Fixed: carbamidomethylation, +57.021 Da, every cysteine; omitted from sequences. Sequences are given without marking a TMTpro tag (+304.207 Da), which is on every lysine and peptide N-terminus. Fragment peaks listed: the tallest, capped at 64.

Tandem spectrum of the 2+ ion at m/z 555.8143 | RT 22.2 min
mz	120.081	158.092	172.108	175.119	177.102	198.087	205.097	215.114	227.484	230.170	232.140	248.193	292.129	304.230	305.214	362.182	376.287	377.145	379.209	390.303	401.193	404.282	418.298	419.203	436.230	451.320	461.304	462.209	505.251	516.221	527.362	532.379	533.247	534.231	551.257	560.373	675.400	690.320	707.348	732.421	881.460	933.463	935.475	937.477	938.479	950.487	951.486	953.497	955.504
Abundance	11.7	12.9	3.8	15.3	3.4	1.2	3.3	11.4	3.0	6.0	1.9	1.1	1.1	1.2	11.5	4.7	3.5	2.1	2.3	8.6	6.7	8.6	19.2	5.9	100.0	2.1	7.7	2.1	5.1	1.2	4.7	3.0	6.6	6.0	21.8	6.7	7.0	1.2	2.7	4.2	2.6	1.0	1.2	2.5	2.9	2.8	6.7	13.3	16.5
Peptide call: VEAANFR, 25%
Neutral mass: 1109.614 Da
Peak annotations: y3 = 436.230, y1 = 175.119, y1-NH3 = 158.092, imm F = 120.081, cleaved tag = 305.214, b1 = 404.282, b4 = 675.400, y3-NH3 = 419.203, a1 = 376.287, y6 = 707.348, y6-NH3 = 690.320

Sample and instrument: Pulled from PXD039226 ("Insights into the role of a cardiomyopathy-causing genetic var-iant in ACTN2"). The sample under study is from Mus musculus. Experimental condition: strain: C57BL/6J; material: embryonic heart ventricle; time: embryonic day 15.5; multiplexed genotypes: wild type and homozygous Actn2 p.Met228Thr (6 each). The proteins were cleaved with trypsin. Instrument = Q Exactive HF.